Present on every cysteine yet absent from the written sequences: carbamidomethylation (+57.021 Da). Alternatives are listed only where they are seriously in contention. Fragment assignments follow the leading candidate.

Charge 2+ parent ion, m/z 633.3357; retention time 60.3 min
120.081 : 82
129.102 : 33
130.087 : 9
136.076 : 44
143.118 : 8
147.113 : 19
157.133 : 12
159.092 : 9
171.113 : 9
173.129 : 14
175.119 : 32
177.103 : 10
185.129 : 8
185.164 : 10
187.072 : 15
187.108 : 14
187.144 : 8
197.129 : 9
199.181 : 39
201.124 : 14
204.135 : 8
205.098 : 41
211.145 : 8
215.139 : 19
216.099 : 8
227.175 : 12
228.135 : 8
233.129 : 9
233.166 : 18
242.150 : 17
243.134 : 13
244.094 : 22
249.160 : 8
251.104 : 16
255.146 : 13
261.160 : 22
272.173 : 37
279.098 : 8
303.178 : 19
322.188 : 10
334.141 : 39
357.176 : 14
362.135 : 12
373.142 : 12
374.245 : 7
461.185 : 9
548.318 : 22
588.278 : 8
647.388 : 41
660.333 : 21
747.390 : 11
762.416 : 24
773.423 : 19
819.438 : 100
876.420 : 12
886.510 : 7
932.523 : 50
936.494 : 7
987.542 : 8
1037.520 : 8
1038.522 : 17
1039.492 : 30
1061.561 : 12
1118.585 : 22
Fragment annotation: 175.119 (y1 +R) | 272.173 (y2 +P) | 548.318 (y4 +YI) | 647.388 (y5 +V) | 762.416 (y6 +D) | 819.438 (y7 +G) | 932.523 (y8 +I) | 1061.561 (y9 +E) | 1118.585 (y10 +G) | 205.098 (b2 +FG) | 334.141 (b3 +E) | 255.146 (y2-17) | 177.103 (a2) | 143.118 (int IG-28) | 171.113 (int IG) | 187.072 (int GE) | 211.145 (int IP) | 215.139 (int EI-28) | 243.134 (int EI) | 357.176 (int GEIG) | 120.081 (imm(F)) | 136.076 (imm(Y))
Candidate: FGEIGDVYIPR
Confidence in the match: very strong
Chemical formula: C59H88N14O17
Backbone bonds with an ion: 9 of 10
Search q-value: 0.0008

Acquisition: Protein cleavage by trypsin. Which instrument? Orbitrap Fusion Lumos.